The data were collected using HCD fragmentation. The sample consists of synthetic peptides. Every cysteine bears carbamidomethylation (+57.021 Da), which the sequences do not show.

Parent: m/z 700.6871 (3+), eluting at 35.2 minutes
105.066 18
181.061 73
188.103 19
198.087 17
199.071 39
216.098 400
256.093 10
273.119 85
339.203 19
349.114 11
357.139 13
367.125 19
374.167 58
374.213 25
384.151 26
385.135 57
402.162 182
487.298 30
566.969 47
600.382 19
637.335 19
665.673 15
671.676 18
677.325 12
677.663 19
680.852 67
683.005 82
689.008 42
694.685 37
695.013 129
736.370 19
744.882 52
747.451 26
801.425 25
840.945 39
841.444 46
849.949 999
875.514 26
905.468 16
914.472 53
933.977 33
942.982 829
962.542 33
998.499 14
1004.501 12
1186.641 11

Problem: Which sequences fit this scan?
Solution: SQGEPLQSSSHSGAFLLAQR
Chance of being right: 99%
Also possible: nothing close

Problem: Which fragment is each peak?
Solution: 188.103 a2, 198.087 b2-H2O, 199.071 b2-NH3, 216.098 b2, 256.093 b3-NH3, 273.119 b3, 339.203 PLQ internal, 374.167 a4, 374.213 y3, 384.151 b4-H2O, 385.135 b4-NH3, 402.162 b4, 487.298 y4, 600.382 y5, 637.335 y12^2, 671.676 y19^3, 680.852 y13^2, 694.685 precursor-H2O^3, 695.013 precursor-NH3^3, 736.370 y14-NH3^2, 744.882 y14^2, 747.451 y6, 801.425 y15^2, 840.945 y16-H2O^2, 841.444 y16-NH3^2, 849.949 y16^2, 875.514 y8, 905.468 y17-H2O^2, 914.472 y17^2, 933.977 y18-H2O^2, 942.982 y18^2, 962.542 y9, 998.499 y19-NH3^2, 1186.641 y11